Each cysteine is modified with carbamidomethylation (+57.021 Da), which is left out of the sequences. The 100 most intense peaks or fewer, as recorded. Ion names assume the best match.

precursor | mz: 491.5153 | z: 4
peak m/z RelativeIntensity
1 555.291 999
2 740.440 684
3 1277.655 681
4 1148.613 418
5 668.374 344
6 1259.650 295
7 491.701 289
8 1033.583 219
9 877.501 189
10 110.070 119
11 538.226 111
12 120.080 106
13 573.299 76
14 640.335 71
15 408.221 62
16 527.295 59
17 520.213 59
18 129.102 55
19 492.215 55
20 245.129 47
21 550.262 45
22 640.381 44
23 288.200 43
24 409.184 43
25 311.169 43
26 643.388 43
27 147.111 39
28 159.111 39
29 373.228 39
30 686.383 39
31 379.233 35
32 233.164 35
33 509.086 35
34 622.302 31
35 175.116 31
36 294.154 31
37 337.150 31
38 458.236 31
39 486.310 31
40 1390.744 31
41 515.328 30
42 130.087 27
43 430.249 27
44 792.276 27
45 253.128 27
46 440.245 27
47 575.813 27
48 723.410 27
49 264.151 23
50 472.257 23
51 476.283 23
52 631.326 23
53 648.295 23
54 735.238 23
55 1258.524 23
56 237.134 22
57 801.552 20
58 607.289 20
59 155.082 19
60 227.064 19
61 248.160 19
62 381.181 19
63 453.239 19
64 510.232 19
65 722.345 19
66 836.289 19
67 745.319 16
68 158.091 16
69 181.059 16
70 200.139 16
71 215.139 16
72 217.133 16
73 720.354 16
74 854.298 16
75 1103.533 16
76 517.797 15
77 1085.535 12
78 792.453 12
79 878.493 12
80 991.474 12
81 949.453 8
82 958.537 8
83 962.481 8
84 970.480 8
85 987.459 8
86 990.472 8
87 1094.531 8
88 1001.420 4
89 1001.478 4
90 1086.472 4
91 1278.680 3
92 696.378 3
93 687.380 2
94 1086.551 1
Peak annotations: 175.116 (y1) | 288.200 (y2) | 515.328 (y4) | 643.388 (y5) | 740.440 (y6) | 877.501 (y7) | 1033.583 (y9) | 1148.613 (y10) | 1277.655 (y11) | 1390.744 (y12) | 573.299 (b5) | 686.383 (b6) | 408.221 (b7 2+) | 987.459 (b9) | 158.091 (y1-NH3) | 723.410 (y6-NH3) | 1259.650 (y11-H2O) | 311.169 (b3-H2O) | 555.291 (b5-H2O) | 668.374 (b6-H2O) | 200.139 (int(AK)) | 217.133 (int(PF-CO)) | 237.134 (int(VH)) | 245.129 (int(PF)) | 294.154 (int(GVH)) | 409.184 (int(DGVH)) | 110.070 (imm H) | 120.080 (imm F) | 687.380 (b6 M+1)
Best candidate: EAKPFIEDGVHPQNLIR (99%)
Modified residues: none | Molecular formula: C88H139N25O26 | Theoretical neutral mass: 1962.0323 Da | Share of listed intensity explained: 71% | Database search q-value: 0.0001 | Observed mass: 1962.032 Da

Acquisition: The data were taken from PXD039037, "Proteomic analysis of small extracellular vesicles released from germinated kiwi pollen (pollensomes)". The biological source of the sample is Actinidia chinensis. EVs pelleted by ultracentrifugation (100000 g) from germination medium, lysed in RIPA, S-trap trypsin digestion, RP-HPLC (C18 microflow) on TripleTOF 6600+, data-dependent acquisition (Top 30). Conditions of this sample: material: extracellular vesicles from pollen; treatment: germinated pollen; medium: germination medium (10% sucrose, boric acid, calcium nitrate). Digestion of the proteins employed trypsin. Instrument: TripleTOF 6600.